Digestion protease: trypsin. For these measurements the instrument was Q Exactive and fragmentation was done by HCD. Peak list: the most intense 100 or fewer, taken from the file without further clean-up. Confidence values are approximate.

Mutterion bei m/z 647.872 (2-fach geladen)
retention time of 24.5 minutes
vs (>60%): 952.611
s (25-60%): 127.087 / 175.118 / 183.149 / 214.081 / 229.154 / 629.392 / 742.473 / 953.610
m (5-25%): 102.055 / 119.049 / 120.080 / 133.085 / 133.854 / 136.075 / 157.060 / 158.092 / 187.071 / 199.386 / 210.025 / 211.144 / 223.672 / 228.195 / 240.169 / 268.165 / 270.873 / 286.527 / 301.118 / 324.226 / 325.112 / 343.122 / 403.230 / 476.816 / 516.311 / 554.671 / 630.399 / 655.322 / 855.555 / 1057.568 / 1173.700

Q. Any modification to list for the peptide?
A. Reportable modification: yes; formylation on the N-terminus.

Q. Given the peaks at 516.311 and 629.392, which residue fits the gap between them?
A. It works out to 113.081, which fits leucine or isoleucine (L/I) (residue mass 113.084).

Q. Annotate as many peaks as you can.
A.
y1: 175.118
y3: 403.230
y4: 516.311
y5: 629.392
y6: 742.473
y7: 855.555
y8: 952.611
y8²⁺: 476.816
b1: 157.060
b2: 214.081
b3: 343.122
y1-NH3: 158.092
b3-H2O: 325.112
int(PL-CO): 183.149
int(GE): 187.071
int(PL): 211.144
int(PLL): 324.226
imm E: 102.055
y5 13C: 630.399
y8 13C: 953.610

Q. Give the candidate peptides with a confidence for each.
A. [Formyl]-QGEPLLLILDR [0.85]

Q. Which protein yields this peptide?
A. Vacuolar protein sorting-associated protein 45 (vps45, Q54GE3, Dictyostelium discoideum), residues 211 to 221.

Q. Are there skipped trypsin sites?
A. Zero.

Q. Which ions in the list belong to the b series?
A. b1, b2 and b3.